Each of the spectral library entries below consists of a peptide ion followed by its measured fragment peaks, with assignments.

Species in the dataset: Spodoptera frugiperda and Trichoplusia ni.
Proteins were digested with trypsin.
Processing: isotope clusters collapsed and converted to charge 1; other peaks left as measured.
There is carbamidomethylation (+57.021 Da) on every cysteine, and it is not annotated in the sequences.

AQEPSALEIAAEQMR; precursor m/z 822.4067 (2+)
peak 110.072 30, peak 120.081 11,
peak 122.072 6, peak 129.102 9,
peak 130.086 4, peak 136.076 6,
peak 147.113 10, peak 157.097 6 [int(PS-CO)],
peak 166.050 6, peak 167.081 6 [int(PS-H2O)],
peak 172.108 5 [a2], peak 173.128 4,
peak 175.119 19 [y1], peak 183.077 36 [b2-NH3],
peak 183.149 5, peak 185.092 8 [int(PS)],
peak 187.144 10, peak 199.181 4,
peak 200.103 75 [b2], peak 201.124 8,
peak 215.139 6 [int(LE-CO)], peak 223.155 7,
peak 232.141 4, peak 234.145 6,
peak 238.119 13 [int(PSA-H2O)], peak 241.081 6,
peak 243.134 6 [int(LE)], peak 251.150 13,
peak 256.129 20 [int(PSA)], peak 258.109 9 [int(QE)],
peak 288.203 7, peak 296.124 7,
peak 312.120 11 [b3-NH3], peak 314.204 7,
peak 329.145 20 [b3], peak 341.218 9,
peak 349.150 7, peak 364.234 26,
peak 367.161 18, peak 369.213 8 [int(PSAL)],
peak 434.218 14 [y3], peak 438.237 9,
peak 477.318 5, peak 480.246 10,
peak 498.256 13 [int(PSALE)], peak 563.261 9 [y4],
peak 611.340 4 [int(PSALEI)], peak 624.298 5,
peak 634.297 25 [y5], peak 705.334 52 [y6],
peak 756.321 9, peak 784.315 18,
peak 818.418 43 [y7], peak 947.460 57 [y8],
peak 1060.545 39 [y9], peak 1067.497 7,
peak 1131.582 21 [y10], peak 1166.568 10,
peak 1218.612 24 [y11], peak 1279.648 5,
peak 1298.650 5 [y12-NH3], peak 1315.667 100 [y12],
peak 1426.697 7 [y13-H2O], peak 1444.709 18 [y13]
Conf.: 99%

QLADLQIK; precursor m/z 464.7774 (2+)
peak 110.072 15, peak 120.081 91,
peak 129.066 21, peak 129.102 58 [y1-H2O],
peak 130.086 41 [y1-NH3], peak 136.076 37,
peak 141.066 21, peak 143.118 14,
peak 147.113 69 [y1], peak 157.134 12,
peak 159.077 8, peak 169.134 10,
peak 173.129 55, peak 175.119 17,
peak 183.113 12, peak 187.072 14,
peak 196.145 60, peak 197.129 100,
peak 201.124 33, peak 211.144 6,
peak 214.155 46 [a2], peak 217.082 6,
peak 224.139 24 [b2-H2O], peak 225.123 19 [b2-NH3],
peak 226.119 33, peak 228.134 9,
peak 229.118 12, peak 233.165 29,
peak 242.150 43 [b2], peak 242.186 7 [y2-H2O],
peak 258.145 12, peak 260.197 58 [y2],
peak 276.155 8, peak 295.177 8 [b3-H2O],
peak 296.159 9 [b3-NH3], peak 300.155 18 [int(LAD)],
peak 312.155 10, peak 317.182 8,
peak 339.204 19, peak 357.177 18 [int(DLQ)],
peak 365.182 8, peak 370.245 14 [y3-H2O],
peak 371.228 25 [y3-NH3], peak 373.211 22,
peak 388.256 19 [y3], peak 410.204 35 [b4-H2O],
peak 411.187 18 [b4-NH3], peak 428.214 23 [b4],
peak 485.308 59, peak 501.340 47 [y4],
peak 523.286 27 [b5-H2O], peak 530.331 7,
peak 540.313 12, peak 541.303 9 [b5],
peak 589.320 13, peak 598.393 14,
peak 616.367 37 [y5], peak 651.347 38 [b6-H2O],
peak 687.403 55 [y6], peak 702.402 6,
peak 709.423 6, peak 727.437 6,
peak 814.470 11, peak 910.536 28
Conf.: 99%

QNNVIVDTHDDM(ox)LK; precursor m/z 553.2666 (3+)
peak 110.072 68 [immonium H], peak 120.081 15,
peak 129.066 16, peak 129.102 64 [y1-H2O],
peak 130.086 41 [y1-NH3], peak 133.043 15,
peak 136.076 32, peak 147.113 58 [y1],
peak 175.119 73, peak 181.061 42,
peak 185.165 45, peak 186.124 36,
peak 198.087 36, peak 199.071 14,
peak 200.139 34, peak 204.134 30,
peak 208.072 17, peak 213.160 20,
peak 214.119 17, peak 217.064 35,
peak 225.099 16 [b2-H2O], peak 226.082 37 [b2-NH3],
peak 238.082 22, peak 239.114 13,
peak 245.059 20, peak 260.197 13 [y2],
peak 262.086 76, peak 272.172 33,
peak 290.080 19, peak 316.151 41 [int(VDT)],
peak 323.098 19, peak 331.107 17,
peak 339.140 14 [b3-H2O], peak 340.125 44 [b3-NH3],
peak 349.116 26, peak 377.146 34,
peak 384.187 24, peak 394.172 16,
peak 401.214 100, peak 411.198 17,
peak 438.201 53 [y7^2+], peak 512.248 21,
peak 530.258 47, peak 550.226 23,
peak 551.295 15 [b5-H2O], peak 573.288 13 [y5-CH4SO],
peak 575.293 31, peak 637.286 22 [y5],
peak 643.341 76, peak 675.369 31,
peak 681.264 13, peak 710.347 26 [y6-CH4SO],
peak 756.426 47, peak 774.337 14,
peak 774.345 36 [y6], peak 789.448 15,
peak 811.396 27 [y7-CH4SO], peak 843.457 48,
peak 902.381 18, peak 926.419 30 [y8-CH4SO],
peak 957.502 14, peak 990.420 37 [y8],
peak 1089.487 35 [y9], peak 1105.501 15
Conf.: 99%